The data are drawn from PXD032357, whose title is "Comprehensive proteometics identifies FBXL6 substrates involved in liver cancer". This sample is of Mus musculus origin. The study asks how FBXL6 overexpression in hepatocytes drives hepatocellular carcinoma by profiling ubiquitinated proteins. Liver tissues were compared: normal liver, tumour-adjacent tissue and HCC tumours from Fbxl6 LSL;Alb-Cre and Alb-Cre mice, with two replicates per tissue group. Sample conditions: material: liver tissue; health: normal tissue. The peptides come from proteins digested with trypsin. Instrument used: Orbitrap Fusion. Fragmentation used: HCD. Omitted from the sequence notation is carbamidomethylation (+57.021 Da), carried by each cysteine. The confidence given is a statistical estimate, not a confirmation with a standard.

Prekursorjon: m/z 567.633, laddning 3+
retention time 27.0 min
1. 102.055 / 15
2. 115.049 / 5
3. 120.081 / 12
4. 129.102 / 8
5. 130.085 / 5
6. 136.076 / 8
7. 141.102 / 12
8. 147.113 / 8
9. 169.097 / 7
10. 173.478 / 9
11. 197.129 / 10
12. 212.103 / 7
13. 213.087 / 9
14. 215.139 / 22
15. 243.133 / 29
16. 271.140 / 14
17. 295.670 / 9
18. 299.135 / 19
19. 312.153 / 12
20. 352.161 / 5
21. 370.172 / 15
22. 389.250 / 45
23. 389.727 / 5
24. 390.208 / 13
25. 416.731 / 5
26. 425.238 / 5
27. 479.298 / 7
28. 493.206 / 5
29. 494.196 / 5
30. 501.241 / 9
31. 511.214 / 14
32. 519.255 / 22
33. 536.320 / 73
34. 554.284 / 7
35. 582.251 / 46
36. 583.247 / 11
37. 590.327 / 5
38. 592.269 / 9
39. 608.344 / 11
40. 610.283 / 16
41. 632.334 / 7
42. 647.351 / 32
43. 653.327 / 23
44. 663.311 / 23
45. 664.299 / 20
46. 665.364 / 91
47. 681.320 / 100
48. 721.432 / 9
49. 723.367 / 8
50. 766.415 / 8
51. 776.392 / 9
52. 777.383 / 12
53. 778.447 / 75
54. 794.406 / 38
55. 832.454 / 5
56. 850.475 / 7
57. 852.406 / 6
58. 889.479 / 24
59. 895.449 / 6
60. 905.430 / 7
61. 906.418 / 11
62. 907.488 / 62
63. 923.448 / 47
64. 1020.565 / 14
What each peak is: 147.113 (y1), 389.250 (y2), 536.320 (y3), 665.364 (y4), 778.447 (y5), 389.727 (y5++), 907.488 (y6), 1020.565 (y7), 169.097 (b2), 370.172 (b4), 582.251 (b6), 681.320 (b7), 794.406 (b8), 923.448 (b9), 129.102 (y1-H2O), 130.085 (y1-NH3), 647.351 (y4-H2O), 889.479 (y6-H2O), 352.161 (b4-H2O), 663.311 (b7-H2O), 664.299 (b7-NH3), 776.392 (b8-H2O), 777.383 (b8-NH3), 905.430 (b9-H2O), 906.418 (b9-NH3), 141.102 (a2), 653.327 (a7), 766.415 (a8), 895.449 (a9), 212.103 (int(PN)), 213.087 (int(PD)), 215.139 (int(LE-CO)), 243.133 (int(LE)), 299.135 (int(PNS)), 312.153 (int(PDV)), 425.238 (int(PDVL)), 511.214 (int(PNSPD)), 519.255 (int(EFK[GG])), 554.284 (int(PDVLE)), 610.283 (int(PNSPDV)), 102.055 (Imm-E), 120.081 (Imm-F)
Best match: APNSPDVLEIEFK[GG]K
Estimated confidence: 98%
Runners-up: none found
Mods: a diglycine remnant of ubiquitin on K13
Formula: C76H121N19O25
Bonds covered: 10 of 13
From protein: Argininosuccinate synthase (Ass1, P16460)
Protein positions: 216-229
Taxon: Mus musculus
Observed mass: 1699.877 Da
Order not fixed by the main ion series: A1-P2, N3-S4, P5-D6